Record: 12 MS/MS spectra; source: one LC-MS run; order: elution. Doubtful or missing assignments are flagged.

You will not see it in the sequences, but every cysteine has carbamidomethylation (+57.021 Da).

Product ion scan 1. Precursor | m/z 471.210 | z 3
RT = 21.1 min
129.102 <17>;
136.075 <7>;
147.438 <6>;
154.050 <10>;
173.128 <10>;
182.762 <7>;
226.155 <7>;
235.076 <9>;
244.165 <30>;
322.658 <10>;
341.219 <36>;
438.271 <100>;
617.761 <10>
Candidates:
#1 LSM[Oxidation]EDSKS[Phospho]PPPK	tentative, 60%
#2 LSM[Oxidation]EDS[Phospho]KSPPPK	speculative, 15%
#3 LS[Phospho]M[Oxidation]EDSKSPPPK	speculative, 15%
Localization is not certain.
Fragment ions (best match): {"438.271": "y4", "341.219": "y3", "244.165": "y2", "129.102": "y1-H2O", "173.128": "a2", "235.076": "SM[Oxidation] internal", "226.155": "y2-H2O"}

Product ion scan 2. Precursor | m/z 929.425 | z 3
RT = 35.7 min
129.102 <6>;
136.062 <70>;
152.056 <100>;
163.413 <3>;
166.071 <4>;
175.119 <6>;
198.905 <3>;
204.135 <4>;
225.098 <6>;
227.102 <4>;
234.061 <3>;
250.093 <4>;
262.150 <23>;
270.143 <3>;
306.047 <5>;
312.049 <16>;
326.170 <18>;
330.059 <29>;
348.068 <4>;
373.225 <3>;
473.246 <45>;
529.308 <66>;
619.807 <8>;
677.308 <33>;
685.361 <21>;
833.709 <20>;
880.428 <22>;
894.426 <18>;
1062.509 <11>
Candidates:
#1 SSLPLDHGSPAQENPESEKSS[Phospho]PAVSR	fair, 80%
#2 SSLPLDHGSPAQENPESEKS[Phospho]SPAVSR	speculative, 10%
Localization is not certain.
Fragment ions (best match): {"529.308": "y5", "677.308": "y12++", "262.150": "y2", "685.361": "y7-H3PO4", "833.709": "y23+++", "326.170": "PLD internal", "894.426": "b9", "1062.509": "b11", "175.119": "y1", "270.143": "b3-H2O"}

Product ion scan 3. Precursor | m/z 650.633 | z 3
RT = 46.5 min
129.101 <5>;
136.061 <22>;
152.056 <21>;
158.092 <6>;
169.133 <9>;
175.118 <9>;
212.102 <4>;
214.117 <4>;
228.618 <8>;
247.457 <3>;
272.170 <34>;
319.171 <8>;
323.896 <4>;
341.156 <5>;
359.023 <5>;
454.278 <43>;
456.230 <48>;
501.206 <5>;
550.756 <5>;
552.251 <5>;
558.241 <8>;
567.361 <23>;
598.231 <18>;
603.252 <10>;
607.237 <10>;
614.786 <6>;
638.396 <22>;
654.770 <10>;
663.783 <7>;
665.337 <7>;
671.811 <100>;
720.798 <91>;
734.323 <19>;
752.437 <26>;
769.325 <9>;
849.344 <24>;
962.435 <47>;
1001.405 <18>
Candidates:
#1 SGQGFHGNSEVNAILS[Phospho]PR	good, 90%
Elemental formula: C79H125N26O30P
Explained intensity: 28%
Backbone bonds with an ion: 5 of 17
Fragment ions: {"454.278": "y4-H3PO4", "272.170": "y2", "752.437": "y7-H3PO4", "567.361": "y5-H3PO4", "638.396": "y6-H3PO4", "1001.405": "b10", "175.118": "y1", "665.337": "y5", "158.092": "y1-NH3", "552.251": "y4", "501.206": "b10++"}

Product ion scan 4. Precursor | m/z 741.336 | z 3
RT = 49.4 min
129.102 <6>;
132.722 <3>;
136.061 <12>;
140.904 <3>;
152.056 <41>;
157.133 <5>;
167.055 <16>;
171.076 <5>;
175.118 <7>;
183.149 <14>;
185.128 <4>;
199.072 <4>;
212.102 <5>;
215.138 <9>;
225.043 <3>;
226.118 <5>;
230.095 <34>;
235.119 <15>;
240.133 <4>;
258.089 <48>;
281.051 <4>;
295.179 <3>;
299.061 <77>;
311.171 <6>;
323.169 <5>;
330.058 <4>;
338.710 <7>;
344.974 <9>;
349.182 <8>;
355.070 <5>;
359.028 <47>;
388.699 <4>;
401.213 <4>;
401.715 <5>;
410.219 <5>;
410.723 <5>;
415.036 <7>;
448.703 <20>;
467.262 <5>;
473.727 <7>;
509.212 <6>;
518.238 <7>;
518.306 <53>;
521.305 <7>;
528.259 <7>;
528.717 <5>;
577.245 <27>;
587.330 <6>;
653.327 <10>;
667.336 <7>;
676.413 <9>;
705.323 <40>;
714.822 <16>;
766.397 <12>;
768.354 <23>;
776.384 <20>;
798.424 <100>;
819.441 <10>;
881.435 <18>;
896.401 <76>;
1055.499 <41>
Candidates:
#1 LPPQSSGVDTSPCPNS[Phospho]PVFR	good, 90%
Elemental formula: C92H145N26O34PS
Explained intensity: 50%
Backbone bonds with an ion: 8 of 19
Fragment ions: {"798.424": "y7-H3PO4", "896.401": "y7", "518.306": "y4", "258.089": "PC internal", "1055.499": "y9-H3PO4", "230.095": "PC-CO internal", "577.245": "y9++", "448.703": "y7++", "881.435": "b9", "183.149": "a2", "766.397": "b8", "175.118": "y1", "667.336": "b7", "528.259": "y9-H3PO4++", "587.330": "y5-H3PO4", "226.118": "PQ internal", "323.169": "PPQ internal", "528.717": "y8++", "212.102": "PN internal"}

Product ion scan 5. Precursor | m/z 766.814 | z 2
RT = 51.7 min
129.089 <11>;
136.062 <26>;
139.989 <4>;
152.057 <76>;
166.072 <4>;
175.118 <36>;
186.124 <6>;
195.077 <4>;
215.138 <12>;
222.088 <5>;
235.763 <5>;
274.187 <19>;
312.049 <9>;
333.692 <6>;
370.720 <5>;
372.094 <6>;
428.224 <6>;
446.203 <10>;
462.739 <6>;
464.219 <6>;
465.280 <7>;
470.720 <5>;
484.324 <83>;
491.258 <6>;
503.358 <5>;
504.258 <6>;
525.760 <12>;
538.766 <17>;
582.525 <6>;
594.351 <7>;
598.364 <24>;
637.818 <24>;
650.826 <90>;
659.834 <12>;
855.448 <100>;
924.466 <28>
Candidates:
#1 ELS[Phospho]TS[Phospho]PCNPIVR	fair, 70%
#2 ELST[Phospho]S[Phospho]PCNPIVR	speculative, 25%
Localization is not certain.
Fragment ions (best match): {"855.448": "y7", "484.324": "y4", "175.118": "y1", "924.466": "y8-H3PO4", "598.364": "y5", "274.187": "y2", "215.138": "a2", "462.739": "y8-H3PO4++", "428.224": "y7++"}

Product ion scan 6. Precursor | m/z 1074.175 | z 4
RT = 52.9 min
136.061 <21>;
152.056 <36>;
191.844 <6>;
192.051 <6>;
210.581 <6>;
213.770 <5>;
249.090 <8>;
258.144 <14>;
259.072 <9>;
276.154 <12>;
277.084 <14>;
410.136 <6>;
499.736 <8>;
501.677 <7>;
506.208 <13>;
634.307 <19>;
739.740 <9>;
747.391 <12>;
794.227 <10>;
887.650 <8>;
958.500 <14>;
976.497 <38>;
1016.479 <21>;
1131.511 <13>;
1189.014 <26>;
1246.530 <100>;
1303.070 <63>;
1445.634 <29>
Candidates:
#1 M[Oxidation]ESEGGADDS[Phospho]AEEGDLLDDDDNEDRGDDQLELIKDDEK	tentative, 45%
#2 M[Oxidation]ES[Phospho]EGGADDSAEEGDLLDDDDNEDRGDDQLELIKDDEK	tentative, 45%
Localization is not certain.
Fragment ions (best match): {"1246.530": "y21++", "1303.070": "y22++", "1445.634": "y25++", "1189.014": "y20++", "1016.479": "y17++", "634.307": "y5", "258.144": "y2-H2O", "277.084": "b2", "1131.511": "y19++", "506.208": "y4", "747.391": "y6", "276.154": "y2", "259.072": "b2-H2O", "249.090": "a2"}

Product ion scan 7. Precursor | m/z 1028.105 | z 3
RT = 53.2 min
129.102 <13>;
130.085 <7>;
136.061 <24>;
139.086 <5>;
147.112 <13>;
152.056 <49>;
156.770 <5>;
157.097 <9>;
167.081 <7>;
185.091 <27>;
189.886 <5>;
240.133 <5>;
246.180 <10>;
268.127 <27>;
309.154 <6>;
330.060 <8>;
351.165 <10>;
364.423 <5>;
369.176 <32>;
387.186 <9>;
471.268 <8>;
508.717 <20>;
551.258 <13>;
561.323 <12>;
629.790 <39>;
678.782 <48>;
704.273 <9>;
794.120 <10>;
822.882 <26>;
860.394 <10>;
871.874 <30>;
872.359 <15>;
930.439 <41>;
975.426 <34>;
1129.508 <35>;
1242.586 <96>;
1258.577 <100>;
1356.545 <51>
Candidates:
#1 NKDSGSDTAS[Phospho]AIIPSTTPSVDS[Phospho]DDESVVK	speculative, 25%
#2 NKDSGSDT[Phospho]ASAIIPSTTPSVDS[Phospho]DDESVVK	speculative, 20%
#3 NKDSGS[Phospho]DTASAIIPSTTPSVDS[Phospho]DDESVVK	speculative, 15%
#4 NKDS[Phospho]GSDTASAIIPSTTPSVDS[Phospho]DDESVVK	speculative, 15%
Localization is not certain.
Fragment ions (best match): {"1258.577": "y12-H3PO4", "1242.586": "b13-H3PO4", "1356.545": "y12", "678.782": "y12++", "629.790": "y12-H3PO4++", "1129.508": "b12-H3PO4", "975.426": "y9-H3PO4", "871.874": "y16++", "185.091": "PS internal", "822.882": "y16-H3PO4++", "508.717": "b11-H3PO4++", "147.112": "y1", "129.102": "y1-H2O", "561.323": "y5", "246.180": "y2", "860.394": "y8-H3PO4", "157.097": "PS-CO internal", "704.273": "b7", "387.186": "y7-H2O++", "130.085": "y1-NH3", "167.081": "PS-H2O internal"}

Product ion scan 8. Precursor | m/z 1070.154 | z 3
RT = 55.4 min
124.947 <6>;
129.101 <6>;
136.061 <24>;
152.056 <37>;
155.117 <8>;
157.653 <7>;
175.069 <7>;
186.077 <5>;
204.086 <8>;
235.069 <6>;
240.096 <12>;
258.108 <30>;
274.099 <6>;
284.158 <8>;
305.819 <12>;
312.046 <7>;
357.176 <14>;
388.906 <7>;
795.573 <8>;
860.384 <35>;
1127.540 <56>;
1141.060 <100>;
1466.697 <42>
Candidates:
#1 SST[Phospho]VTGGEEPTPSVAYVHTTPGLPSGWEER	speculative, 20%
#2 SSTVT[Phospho]GGEEPTPSVAYVHTTPGLPSGWEER	speculative, 15%
#3 SS[Phospho]TVTGGEEPTPSVAYVHTTPGLPSGWEER	speculative, 10%
#4 S[Phospho]STVTGGEEPTPSVAYVHTTPGLPSGWEER	speculative, 10%
Localization is not certain.
Fragment ions (best match): {"1141.060": "y21++", "1127.540": "y10", "1466.697": "y13", "860.384": "y7", "258.108": "b3-H3PO4", "357.176": "b4-H3PO4", "284.158": "PSV internal", "175.069": "b2"}

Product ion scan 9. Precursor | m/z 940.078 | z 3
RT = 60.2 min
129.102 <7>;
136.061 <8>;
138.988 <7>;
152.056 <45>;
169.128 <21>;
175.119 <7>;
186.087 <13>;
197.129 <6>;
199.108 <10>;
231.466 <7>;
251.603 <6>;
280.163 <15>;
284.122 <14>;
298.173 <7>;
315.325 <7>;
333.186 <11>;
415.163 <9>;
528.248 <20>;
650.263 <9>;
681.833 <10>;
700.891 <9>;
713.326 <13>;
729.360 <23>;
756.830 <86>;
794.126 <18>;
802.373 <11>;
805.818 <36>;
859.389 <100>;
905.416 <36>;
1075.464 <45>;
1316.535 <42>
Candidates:
#1 GQPTPGEMLPSLPVGS[Phospho]DSEGPENEGTR	good, 85%
Elemental formula: C113H181N32O48PS
Explained intensity: 68%
Backbone bonds with an ion: 7 of 26
Fragment ions: {"859.389": "y8", "756.830": "y15-H3PO4++", "1075.464": "y10", "1316.535": "y13-H3PO4", "805.818": "y15++", "905.416": "y18-H3PO4++", "528.248": "PGEML internal", "284.122": "PGE internal", "186.087": "b2", "333.186": "y3", "802.373": "y7", "199.108": "PT internal", "415.163": "PGEM internal", "175.119": "y1", "197.129": "PV internal"}

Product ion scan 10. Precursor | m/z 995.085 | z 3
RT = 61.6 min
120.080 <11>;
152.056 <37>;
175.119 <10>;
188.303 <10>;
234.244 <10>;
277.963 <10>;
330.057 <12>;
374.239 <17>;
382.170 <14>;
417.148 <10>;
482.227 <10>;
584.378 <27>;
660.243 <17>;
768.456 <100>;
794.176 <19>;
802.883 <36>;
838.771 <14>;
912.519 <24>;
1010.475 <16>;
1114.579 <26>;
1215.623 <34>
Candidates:
#1 M[Oxidation]QNNSS[Phospho]PSIS[Phospho]PNTSFTSDGSPSPLGGIK	speculative, 35%
#2 M[Oxidation]QNNS[Phospho]SPSIS[Phospho]PNTSFTSDGSPSPLGGIK	speculative, 10%
#3 M[Oxidation]QNNSS[Phospho]PS[Phospho]ISPNTSFTSDGSPSPLGGIK	speculative, 5%
#4 M[Oxidation]QNNSS[Phospho]PSISPNTS[Phospho]FTSDGSPSPLGGIK	speculative, 5%
Localization is not certain.
Fragment ions (best match): {"768.456": "y8", "1215.623": "y13", "584.378": "y6", "1114.579": "y12", "912.519": "y10", "660.243": "b6-H3PO4", "374.239": "y4", "120.080": "F immonium"}

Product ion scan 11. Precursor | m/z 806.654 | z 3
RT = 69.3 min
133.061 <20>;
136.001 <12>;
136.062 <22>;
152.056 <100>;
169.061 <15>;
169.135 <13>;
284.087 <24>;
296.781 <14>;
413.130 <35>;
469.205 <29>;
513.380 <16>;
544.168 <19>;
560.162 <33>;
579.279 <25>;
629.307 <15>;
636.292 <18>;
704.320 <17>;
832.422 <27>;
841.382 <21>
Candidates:
#1 [Gln->pyro-Glu]-QGDEMRHFFFS[Phospho]SQTS[Phospho]TLEK	speculative, 10%
#2 [Gln->pyro-Glu]-QGDEMRHFFFS[Phospho]S[Phospho]QTSTLEK	speculative, 10%
#3 [Gln->pyro-Glu]-QGDEMRHFFFSS[Phospho]QTS[Phospho]TLEK	speculative, 10%
#4 [Gln->pyro-Glu]-QGDEMRHFFFSSQTS[Phospho]T[Phospho]LEK	speculative, 5%
Localization is not certain.
Fragment ions (best match): {"413.130": "b4", "284.087": "b3", "544.168": "b5", "169.061": "b2"}

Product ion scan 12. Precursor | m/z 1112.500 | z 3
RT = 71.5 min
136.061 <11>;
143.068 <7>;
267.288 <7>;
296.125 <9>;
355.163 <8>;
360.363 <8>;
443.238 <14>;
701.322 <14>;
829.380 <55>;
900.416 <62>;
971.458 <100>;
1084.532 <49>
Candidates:
#1 DSLGDFIEHYAQLGPSS[Phospho]PEQLAAGAEEGGGPR	speculative, 30%
#2 DS[Phospho]LGDFIEHYAQLGPSSPEQLAAGAEEGGGPR	speculative, 15%
#3 DSLGDFIEHYAQLGPS[Phospho]SPEQLAAGAEEGGGPR	speculative, 10%
Localization is not certain.
Fragment ions (best match): {"971.458": "y11", "900.416": "y10", "829.380": "y9", "1084.532": "y12", "443.238": "y5", "701.322": "y7", "355.163": "b4-H2O"}

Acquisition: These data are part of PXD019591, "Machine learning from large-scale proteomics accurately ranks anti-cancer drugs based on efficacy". Organism: Homo sapiens. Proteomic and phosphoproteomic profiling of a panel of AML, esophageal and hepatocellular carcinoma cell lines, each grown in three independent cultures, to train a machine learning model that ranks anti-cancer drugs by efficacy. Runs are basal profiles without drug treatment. Digested with trypsin. Measurements were performed with Q Exactive Plus as the instrument.